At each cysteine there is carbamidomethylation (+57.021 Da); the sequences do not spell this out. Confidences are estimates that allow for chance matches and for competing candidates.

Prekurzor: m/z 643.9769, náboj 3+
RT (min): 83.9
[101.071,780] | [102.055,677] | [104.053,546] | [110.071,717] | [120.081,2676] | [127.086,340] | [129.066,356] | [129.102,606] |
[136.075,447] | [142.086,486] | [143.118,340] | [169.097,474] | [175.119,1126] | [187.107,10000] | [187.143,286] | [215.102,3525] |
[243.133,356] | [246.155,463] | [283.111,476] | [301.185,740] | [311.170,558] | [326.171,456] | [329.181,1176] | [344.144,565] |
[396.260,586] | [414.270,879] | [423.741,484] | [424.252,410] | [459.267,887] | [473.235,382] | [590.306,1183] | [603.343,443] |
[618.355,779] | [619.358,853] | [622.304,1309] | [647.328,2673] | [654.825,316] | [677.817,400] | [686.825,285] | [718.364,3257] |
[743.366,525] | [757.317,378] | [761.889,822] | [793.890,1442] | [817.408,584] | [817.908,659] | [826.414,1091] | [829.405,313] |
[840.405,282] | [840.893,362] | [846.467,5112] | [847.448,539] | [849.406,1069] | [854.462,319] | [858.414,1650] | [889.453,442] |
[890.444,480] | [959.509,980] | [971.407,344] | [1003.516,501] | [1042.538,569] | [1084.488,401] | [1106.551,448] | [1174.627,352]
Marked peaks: 175.119 y1 | 246.155 y2 | 459.267 y4 | 590.306 y5 | 647.328 y6 | 718.364 y7 | 959.509 y9 | 1106.551 y10 | 622.304 y11 2+ | 686.825 y12 2+ | 743.366 y13 2+ | 793.890 y14 2+ | 858.414 y15 2+ | 215.102 b2 | 344.144 b3 | 971.407 b8 | 1084.488 b9 | 1042.538 y10-CH4SO | 654.825 y12-CH4SO 2+ | 677.817 y12-H2O 2+ | 761.889 y14-CH4SO 2+ | 826.414 y15-CH4SO 2+ | 849.406 y15-H2O 2+ | 187.107 a2 | 129.066 int AG | 243.133 int LE | 101.071 Q immonium | 102.055 E immonium | 104.053 M immonium | 110.071 H immonium
Peptide: DVETLEHM[Oxidation]LQAGMNVAR (confidence 0.99)
Modified residues: oxidation on M8
Molecular formula: C79H132N24O28S2
Monoisotopic mass: 1928.9084 Da
Precursor mass error: +0.2 ppm
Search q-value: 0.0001
Order not shown by the fragments: D1-V2, N14-V15

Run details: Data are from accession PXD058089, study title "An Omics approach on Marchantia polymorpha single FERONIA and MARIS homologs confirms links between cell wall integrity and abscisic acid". Organism: Marchantia polymorpha. Proteins were proteolysed with trypsin. Tandem mass spectra were obtained on Q Exactive Plus by means of HCD fragmentation.